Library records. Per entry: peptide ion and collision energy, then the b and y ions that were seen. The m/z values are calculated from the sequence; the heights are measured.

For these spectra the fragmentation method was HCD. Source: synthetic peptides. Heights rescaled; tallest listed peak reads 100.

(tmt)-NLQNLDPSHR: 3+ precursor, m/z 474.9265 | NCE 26
MZ:496.263 h:100 id:y4
MZ:699.399 h:40 id:b4
MZ:248.635 h:30 id:y4^2
MZ:585.356 h:29 id:b3
MZ:611.290 h:27 id:y5
MZ:457.297 h:24 id:b2
MZ:344.213 h:11 id:b1
MZ:927.510 h:11 id:b6
MZ:838.417 h:8 id:y7
MZ:399.210 h:6 id:y3
MZ:724.374 h:6 id:y6
MZ:175.119 h:5 id:y1
MZ:306.148 h:5 id:y5^2
MZ:812.483 h:3 id:b5
MZ:312.178 h:2 id:y2
MZ:362.690 h:2 id:y6^2
MZ:419.712 h:1 id:y7^2

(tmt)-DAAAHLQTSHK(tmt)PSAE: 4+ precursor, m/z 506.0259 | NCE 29
MZ:540.307 h:100 id:b11^3
MZ:403.182 h:37 id:y4
MZ:348.187 h:23 id:b5^2
MZ:558.308 h:20 id:b4
MZ:663.864 h:14 id:y10^2
MZ:148.060 h:9 id:y1
MZ:404.729 h:6 id:b6^2
MZ:468.759 h:6 id:b7^2
MZ:487.271 h:6 id:b3
MZ:488.598 h:6 id:y11^3
MZ:519.282 h:6 id:b8^2
MZ:562.799 h:6 id:b9^2
MZ:607.322 h:6 id:y9^2
MZ:631.328 h:6 id:b10^2
MZ:345.197 h:3 id:b1
MZ:421.221 h:3 id:b10^3
MZ:625.348 h:3 id:b14^3
MZ:695.367 h:3 id:b5
MZ:760.440 h:3 id:y5

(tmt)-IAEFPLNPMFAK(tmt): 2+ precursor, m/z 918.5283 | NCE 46
MZ:543.334 h:100 id:b3
MZ:343.254 h:65 id:b1
MZ:414.291 h:64 id:b2
MZ:690.402 h:28 id:b4
MZ:376.276 h:19 id:y1
MZ:447.313 h:15 id:y2
MZ:822.474 h:12 id:y5
MZ:594.381 h:11 id:y3
MZ:787.455 h:4 id:b5
MZ:1014.582 h:4 id:b7
MZ:725.422 h:3 id:y4
MZ:900.539 h:3 id:b6
MZ:936.517 h:1 id:y6

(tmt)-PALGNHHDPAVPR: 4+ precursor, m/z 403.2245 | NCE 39
MZ:398.260 h:100 id:b2
MZ:272.172 h:90 id:y2
MZ:175.119 h:56 id:y1
MZ:539.330 h:56 id:y5
MZ:536.280 h:49 id:b8^2
MZ:442.277 h:23 id:y4
MZ:371.240 h:22 id:y3
MZ:682.409 h:13 id:b5
MZ:819.467 h:12 id:b6
MZ:270.169 h:10 id:y5^2
MZ:357.856 h:7 id:b8^3
MZ:511.344 h:7 id:b3
MZ:410.237 h:6 id:b6^2
MZ:478.767 h:6 id:b7^2
MZ:568.366 h:5 id:b4
MZ:136.589 h:4 id:y2^2
MZ:584.807 h:4 id:b9^2
MZ:327.223 h:3 id:b1
MZ:479.260 h:3 id:b12^3
MZ:310.163 h:2 id:y8^3
MZ:654.357 h:2 id:y6
MZ:319.514 h:1 id:b7^3
MZ:550.273 h:1 id:y10^2
MZ:620.325 h:1 id:b10^2

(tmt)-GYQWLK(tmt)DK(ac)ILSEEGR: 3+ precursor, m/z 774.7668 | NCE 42
MZ:232.140 h:100 id:y2
MZ:578.314 h:77 id:b3
MZ:675.385 h:77 id:b7^2
MZ:973.531 h:77 id:y8
MZ:760.437 h:73 id:b8^2
MZ:175.119 h:67 id:y1
MZ:361.183 h:46 id:y3
MZ:287.192 h:42 id:b1
MZ:450.255 h:41 id:b2
MZ:764.393 h:38 id:b4
MZ:577.258 h:31 id:y5
MZ:690.342 h:31 id:y6
MZ:877.477 h:24 id:b5
MZ:803.426 h:22 id:y7
MZ:816.979 h:22 id:b9^2
MZ:1088.558 h:21 id:y9
MZ:617.871 h:20 id:b6^2
MZ:779.954 h:16 id:y11^2
MZ:723.412 h:15 id:y10^2
MZ:873.521 h:14 id:b10^2
MZ:490.226 h:10 id:y4
MZ:872.993 h:10 id:y12^2
MZ:1018.554 h:6 id:y14^2
MZ:1445.816 h:6 id:y10
MZ:937.023 h:5 id:y13^2
MZ:181.095 h:3 id:y3^2

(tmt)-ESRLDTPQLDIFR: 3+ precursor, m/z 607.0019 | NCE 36
MZ:415.732 h:100 id:b5^2
MZ:692.867 h:70 id:b10^2
MZ:435.271 h:40 id:y3
MZ:989.541 h:29 id:y8
MZ:175.119 h:28 id:y1
MZ:888.494 h:27 id:y7
MZ:578.812 h:12 id:b8^2
MZ:466.256 h:11 id:b6^2
MZ:301.677 h:10 id:b3^2
MZ:444.751 h:9 id:y7^2
MZ:663.382 h:9 id:y5
MZ:730.896 h:9 id:y12^2
MZ:749.409 h:9 id:b11^2
MZ:550.298 h:7 id:y4
MZ:791.441 h:7 id:y6
MZ:359.213 h:6 id:b1
MZ:635.354 h:5 id:b9^2
MZ:822.943 h:5 id:b12^2
MZ:322.187 h:4 id:y2
MZ:830.457 h:4 id:b5
MZ:1104.568 h:3 id:y9
MZ:358.219 h:2 id:b4^2
MZ:446.245 h:2 id:b2
MZ:602.346 h:2 id:b3
MZ:1217.652 h:2 id:y10
MZ:715.430 h:1 id:b4
MZ:931.505 h:1 id:b6
MZ:1384.727 h:1 id:b10

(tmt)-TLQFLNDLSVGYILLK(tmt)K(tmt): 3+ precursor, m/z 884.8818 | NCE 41
MZ:572.361 h:100 id:b3
MZ:719.429 h:89 id:b4
MZ:376.276 h:67 id:y1
MZ:1061.583 h:48 id:b7
MZ:331.218 h:42 id:b1
MZ:733.534 h:39 id:y2
MZ:832.513 h:33 id:b5
MZ:444.302 h:29 id:b2
MZ:846.618 h:29 id:y3
MZ:959.702 h:28 id:y4
MZ:480.355 h:16 id:y4^2
MZ:946.556 h:13 id:b6
MZ:1261.699 h:13 id:b9
MZ:646.939 h:12 id:y7^2
MZ:1072.786 h:11 id:y5
MZ:1292.871 h:10 id:y7
MZ:536.897 h:7 id:y5^2

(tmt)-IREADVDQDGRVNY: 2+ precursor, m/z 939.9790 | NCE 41
MZ:608.315 h:100 id:y5
MZ:814.462 h:71 id:b5
MZ:1028.557 h:44 id:b7
MZ:514.782 h:43 id:b7^2
MZ:851.401 h:32 id:y7
MZ:636.325 h:22 id:b9^2
MZ:343.254 h:21 id:b1
MZ:1065.496 h:17 id:y9
MZ:1271.643 h:16 id:b9
MZ:742.886 h:14 id:b11^2
MZ:499.355 h:13 id:b2
MZ:296.124 h:10 id:y2
MZ:699.435 h:8 id:b4
MZ:628.398 h:7 id:b3
MZ:578.812 h:5 id:b8^2
MZ:723.342 h:5 id:y6
MZ:913.530 h:5 id:b6
MZ:182.081 h:4 id:y1
MZ:664.836 h:4 id:b10^2
MZ:792.421 h:4 id:b12^2
MZ:1251.560 h:4 id:y11
MZ:1328.664 h:4 id:b10

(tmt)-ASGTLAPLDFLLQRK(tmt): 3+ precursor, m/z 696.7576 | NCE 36
MZ:517.340 h:100 id:y6^2
MZ:730.430 h:49 id:b6
MZ:659.393 h:25 id:b5
MZ:1055.593 h:25 id:b9
MZ:679.922 h:20 id:y9^2
MZ:546.308 h:16 id:b4
MZ:1358.836 h:16 id:y9
MZ:301.207 h:15 id:b1
MZ:376.276 h:14 id:y1
MZ:894.533 h:13 id:y14^2
MZ:715.440 h:9 id:y10^2
MZ:388.239 h:7 id:b2
MZ:851.017 h:6 id:y13^2
MZ:1033.672 h:6 id:y6
MZ:445.261 h:5 id:b3
MZ:771.982 h:5 id:y11^2
MZ:1429.873 h:5 id:y10
MZ:631.395 h:4 id:y8^2
MZ:773.519 h:4 id:y4
MZ:856.998 h:4 id:b14^2
MZ:1202.662 h:4 id:b10
MZ:443.805 h:3 id:y5^2
MZ:574.853 h:3 id:y7^2
MZ:822.506 h:3 id:y12^2
MZ:1148.699 h:3 id:y7
MZ:330.721 h:2 id:y3^2
MZ:387.263 h:2 id:y4^2
MZ:532.377 h:2 id:y2
MZ:886.604 h:2 id:y5
MZ:940.567 h:2 id:b8
MZ:1261.783 h:2 id:y8
MZ:1315.746 h:2 id:b11
MZ:1542.957 h:1 id:y11

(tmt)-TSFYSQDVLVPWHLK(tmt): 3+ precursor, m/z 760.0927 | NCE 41
MZ:1058.499 h:100 id:b7
MZ:376.276 h:81 id:y1
MZ:489.360 h:70 id:y2
MZ:626.419 h:56 id:y3
MZ:728.382 h:56 id:b4
MZ:565.318 h:43 id:b3
MZ:909.551 h:32 id:y5
MZ:313.713 h:27 id:y3^2
MZ:1157.568 h:24 id:b8
MZ:815.414 h:22 id:b5
MZ:418.250 h:13 id:b2
MZ:812.498 h:13 id:y4
MZ:331.218 h:9 id:b1
MZ:1270.652 h:8 id:b9
MZ:943.472 h:7 id:b6
MZ:455.279 h:5 id:y5^2
MZ:406.753 h:4 id:y4^2
MZ:1008.619 h:2 id:y6

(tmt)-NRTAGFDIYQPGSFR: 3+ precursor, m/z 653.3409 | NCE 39
MZ:496.262 h:100 id:b7^2
MZ:563.294 h:40 id:y5
MZ:175.119 h:19 id:y1
MZ:552.804 h:13 id:b8^2
MZ:991.516 h:10 id:b7
MZ:466.241 h:9 id:y4
MZ:854.416 h:8 id:y7
MZ:634.335 h:7 id:b9^2
MZ:691.352 h:6 id:y6
MZ:250.661 h:5 id:b2^2
MZ:282.150 h:5 id:y5^2
MZ:967.500 h:5 id:y8
MZ:322.187 h:4 id:y2
MZ:698.365 h:4 id:b10^2
MZ:365.214 h:3 id:b5^2
MZ:409.219 h:3 id:y3
MZ:438.748 h:3 id:b6^2
MZ:301.185 h:2 id:b3^2
MZ:344.213 h:2 id:b1
MZ:1104.600 h:2 id:b8
MZ:336.703 h:1 id:b4^2
MZ:1082.526 h:1 id:y9

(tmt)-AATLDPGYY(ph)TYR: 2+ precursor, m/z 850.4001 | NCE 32
MZ:701.403 h:100 id:b5
MZ:999.397 h:72 id:y7
MZ:301.207 h:13 id:b1
MZ:372.244 h:11 id:b2
MZ:175.119 h:10 id:y1
MZ:473.292 h:10 id:b3
MZ:586.376 h:7 id:b4
MZ:338.182 h:3 id:y2
MZ:855.477 h:3 id:b7
MZ:1018.541 h:2 id:b8
MZ:439.230 h:1 id:y3
MZ:682.260 h:1 id:y4
MZ:1114.424 h:1 id:y8
MZ:1328.556 h:1 id:y10
MZ:1399.593 h:1 id:y11